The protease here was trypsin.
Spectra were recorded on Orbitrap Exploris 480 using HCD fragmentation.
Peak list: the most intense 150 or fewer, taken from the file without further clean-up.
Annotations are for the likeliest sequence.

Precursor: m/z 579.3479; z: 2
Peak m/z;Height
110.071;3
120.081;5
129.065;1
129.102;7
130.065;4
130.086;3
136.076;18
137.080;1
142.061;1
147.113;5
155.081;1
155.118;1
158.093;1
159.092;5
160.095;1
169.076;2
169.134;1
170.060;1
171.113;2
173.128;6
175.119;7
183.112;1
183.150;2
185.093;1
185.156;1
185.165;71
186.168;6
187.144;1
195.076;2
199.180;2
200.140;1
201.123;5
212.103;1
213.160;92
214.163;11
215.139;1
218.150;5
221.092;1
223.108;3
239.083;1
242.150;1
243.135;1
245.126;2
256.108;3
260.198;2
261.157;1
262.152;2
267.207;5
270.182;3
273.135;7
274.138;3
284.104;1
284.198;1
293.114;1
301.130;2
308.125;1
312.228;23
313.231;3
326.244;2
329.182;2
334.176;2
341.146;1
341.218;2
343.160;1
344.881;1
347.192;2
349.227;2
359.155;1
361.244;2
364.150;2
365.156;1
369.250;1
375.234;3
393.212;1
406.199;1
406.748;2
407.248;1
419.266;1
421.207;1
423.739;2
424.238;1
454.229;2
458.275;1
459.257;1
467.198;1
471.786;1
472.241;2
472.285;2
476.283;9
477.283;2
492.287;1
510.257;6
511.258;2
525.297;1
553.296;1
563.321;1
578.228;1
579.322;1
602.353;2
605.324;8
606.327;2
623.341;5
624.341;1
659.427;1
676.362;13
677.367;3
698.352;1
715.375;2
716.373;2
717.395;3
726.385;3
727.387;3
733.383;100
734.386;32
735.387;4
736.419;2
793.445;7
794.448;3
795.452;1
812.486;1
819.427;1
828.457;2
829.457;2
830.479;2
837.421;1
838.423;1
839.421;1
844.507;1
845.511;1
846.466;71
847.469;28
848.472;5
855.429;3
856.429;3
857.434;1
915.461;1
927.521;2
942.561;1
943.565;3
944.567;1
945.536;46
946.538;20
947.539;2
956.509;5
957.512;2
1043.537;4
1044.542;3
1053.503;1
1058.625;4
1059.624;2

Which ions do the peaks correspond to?
175.119 y1 +R
262.152 y2 +S
375.234 y3 +L
476.283 y4 +T
605.324 y5 +E
676.362 y6 +A
733.383 y7 +G
846.466 y8 +I
423.739 y8^2+
945.536 y9 +V
1058.625 y10 +L
213.160 b2 +VL
312.228 b3 +V
158.093 y1-NH3
245.126 y2-NH3
458.275 y4-H2O
459.257 y4-NH3
715.375 y7-H2O
828.457 y8-H2O
927.521 y9-H2O
185.165 a2
129.065 internal-GA
171.113 internal-IG
173.128 internal-LS-CO
183.112 internal-LS-H2O
187.144 internal-TL-CO
201.123 internal-LS
215.139 internal-TL
242.150 internal-IGA
270.182 internal-VIG
326.244 internal-LVI
341.218 internal-VIGA
359.155 internal-GAET
186.168 a2 isotope
214.163 b2 isotope
313.231 b3 isotope
424.238 y8^2+ isotope
477.283 y4 isotope
606.327 y5 isotope
677.367 y6 isotope
734.386 y7 isotope
735.387 y7 2nd isotope
847.469 y8 isotope
848.472 y8 2nd isotope
946.538 y9 isotope
947.539 y9 2nd isotope
1059.624 y10 isotope

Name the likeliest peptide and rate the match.
VLVIGAETLSR - high
Probably co-isolated: NWEYAMTIK/2 at m/z 578.28, with y1 147.113, y2 260.198, b2 301.130, y3 361.244, y4 492.287, y5 563.321, y6 726.385, y7 855.429